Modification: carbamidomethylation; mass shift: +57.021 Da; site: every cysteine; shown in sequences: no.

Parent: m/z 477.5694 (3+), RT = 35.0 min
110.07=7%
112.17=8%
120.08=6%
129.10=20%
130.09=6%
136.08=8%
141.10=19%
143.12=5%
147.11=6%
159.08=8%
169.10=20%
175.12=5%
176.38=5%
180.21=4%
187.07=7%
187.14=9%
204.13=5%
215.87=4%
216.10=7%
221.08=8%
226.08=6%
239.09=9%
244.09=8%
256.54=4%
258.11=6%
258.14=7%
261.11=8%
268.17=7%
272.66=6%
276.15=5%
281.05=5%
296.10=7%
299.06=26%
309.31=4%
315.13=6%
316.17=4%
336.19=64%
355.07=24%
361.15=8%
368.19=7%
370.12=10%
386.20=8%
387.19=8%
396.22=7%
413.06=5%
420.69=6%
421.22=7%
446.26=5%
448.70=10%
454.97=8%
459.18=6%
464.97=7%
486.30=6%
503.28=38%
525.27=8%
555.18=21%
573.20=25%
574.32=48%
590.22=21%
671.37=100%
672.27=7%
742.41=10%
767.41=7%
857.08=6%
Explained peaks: {"147.11": "y1", "276.15": "y2", "503.28": "y4", "574.32": "y5", "671.37": "y6", "336.19": "y6++", "742.41": "y7", "244.09": "b2", "315.13": "b3", "459.18": "b5", "590.22": "b6", "129.10": "y1-H2O", "130.09": "y1-NH3", "258.14": "y2-H2O", "386.20": "y3-H2O", "387.19": "y3-NH3", "226.08": "b2-H2O", "573.20": "b6-NH3", "672.27": "b7-NH3", "216.10": "a2", "141.10": "int. AP-CO", "159.08": "int. AS", "169.10": "int. AP", "258.11": "int. QE", "268.17": "int. VAP", "396.22": "int. PAVQ", "525.27": "int. PAVQE"}
Candidate peptides:
1. NEASGMVAPAVQEK, near certain, 99%
Mods: none
Formula: C59H99N17O22S
Calculated monoisotopic mass: 1429.6871 Da
Error: -0.5 ppm
Intensity explained: 62%
Backbone bonds with an ion: 10 of 13
Protein: Protein phosphatase 1 regulatory subunit 3B (PPP1R3B, Q86XI6)
Protein positions: 44-57
Neutral mass: 1429.686 Da

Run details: The specimen is from Homo sapiens. The enzyme used for digestion was trypsin. Fragmentation method: HCD.